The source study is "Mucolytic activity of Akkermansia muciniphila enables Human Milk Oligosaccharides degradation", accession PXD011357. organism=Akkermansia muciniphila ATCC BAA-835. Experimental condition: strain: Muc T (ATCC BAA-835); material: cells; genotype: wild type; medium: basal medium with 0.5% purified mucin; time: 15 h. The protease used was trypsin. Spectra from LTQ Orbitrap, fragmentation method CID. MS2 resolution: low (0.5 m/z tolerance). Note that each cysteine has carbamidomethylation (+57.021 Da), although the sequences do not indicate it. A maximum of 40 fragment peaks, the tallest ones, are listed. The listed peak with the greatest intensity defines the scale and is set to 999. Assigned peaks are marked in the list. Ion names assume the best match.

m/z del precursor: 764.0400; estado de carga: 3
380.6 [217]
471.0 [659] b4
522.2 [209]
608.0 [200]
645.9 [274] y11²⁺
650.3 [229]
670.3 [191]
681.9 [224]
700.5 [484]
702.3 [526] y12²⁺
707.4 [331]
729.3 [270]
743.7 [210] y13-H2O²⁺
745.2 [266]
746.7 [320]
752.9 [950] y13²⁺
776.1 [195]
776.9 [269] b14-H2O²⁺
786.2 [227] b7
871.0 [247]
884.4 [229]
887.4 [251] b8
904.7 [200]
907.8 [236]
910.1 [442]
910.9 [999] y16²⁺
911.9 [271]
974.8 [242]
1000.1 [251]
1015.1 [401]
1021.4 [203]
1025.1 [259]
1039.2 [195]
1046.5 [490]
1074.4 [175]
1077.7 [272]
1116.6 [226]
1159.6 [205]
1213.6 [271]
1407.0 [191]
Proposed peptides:
1. GWQVPAFTLPANCQDTVVMR (highly likely)
Mass error: -2.3 ppm
Share of listed intensity explained: 35%
Bonds covered: 4 of 19
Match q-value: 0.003
Protein match: Glutamate decarboxylase (Amuc_0372, B2UN99)
Location: 401-420
Protein's organism: Akkermansia muciniphila
Neutral mass: 2289.098 Da